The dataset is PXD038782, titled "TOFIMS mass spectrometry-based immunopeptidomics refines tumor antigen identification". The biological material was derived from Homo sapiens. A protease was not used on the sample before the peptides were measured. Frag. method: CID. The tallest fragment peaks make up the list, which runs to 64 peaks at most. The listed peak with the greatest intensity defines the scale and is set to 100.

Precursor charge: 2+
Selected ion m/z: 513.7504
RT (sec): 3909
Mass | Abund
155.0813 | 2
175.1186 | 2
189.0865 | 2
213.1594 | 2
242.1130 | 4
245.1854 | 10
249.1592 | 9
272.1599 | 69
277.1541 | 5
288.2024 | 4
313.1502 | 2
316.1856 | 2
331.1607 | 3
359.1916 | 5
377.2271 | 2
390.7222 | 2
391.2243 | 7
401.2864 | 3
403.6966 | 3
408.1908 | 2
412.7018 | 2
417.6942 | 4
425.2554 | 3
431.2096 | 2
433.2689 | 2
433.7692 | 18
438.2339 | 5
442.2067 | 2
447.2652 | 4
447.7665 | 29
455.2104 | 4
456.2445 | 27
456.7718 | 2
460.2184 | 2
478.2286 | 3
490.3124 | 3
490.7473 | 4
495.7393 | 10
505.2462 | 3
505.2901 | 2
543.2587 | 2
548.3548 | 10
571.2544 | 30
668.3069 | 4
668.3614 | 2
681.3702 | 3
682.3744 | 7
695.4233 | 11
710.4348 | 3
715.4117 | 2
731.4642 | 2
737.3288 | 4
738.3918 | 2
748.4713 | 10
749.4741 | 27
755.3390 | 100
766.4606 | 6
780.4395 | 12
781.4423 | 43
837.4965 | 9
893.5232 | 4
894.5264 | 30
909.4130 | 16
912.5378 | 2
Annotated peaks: 155.08 -> int(PG) | 242.11 -> int(SPG) | 272.16 -> y(3) | 359.19 -> y(4) | 408.19 -> b(3) | 438.23 -> y(5)-H2O | 456.24 -> y(5) | 543.26 -> a(4) | 571.25 -> b(4) | 668.31 -> b(5) | 737.33 -> b(6)-H2O | 755.34 -> b(6) | 909.41 -> b(8)
Proposed sequence: FPYYPSPGV
Assignment confidence: 98%
Modifications: none
Molecular formula: C52H67N9O13
Calculated mass: 1025.4858 Da
Mass error: +0.4 ppm
Intensity explained: 44%
Bonds covered: 5 of 8
Measured neutral mass: 1025.486 Da
Stretches of unproven order: F1-Y3, P7-G8
Apparently also in the isolation window: STAAFFLLR, 2+, precursor 513.29. Ions: 175.12 -> y(1) | 189.09 -> b(2) | 288.20 -> y(2) | 331.16 -> b(4) | 401.29 -> y(3) | 478.23 -> b(5) | 548.35 -> y(4) | 695.42 -> y(5) | 766.46 -> y(6) | 837.50 -> y(7)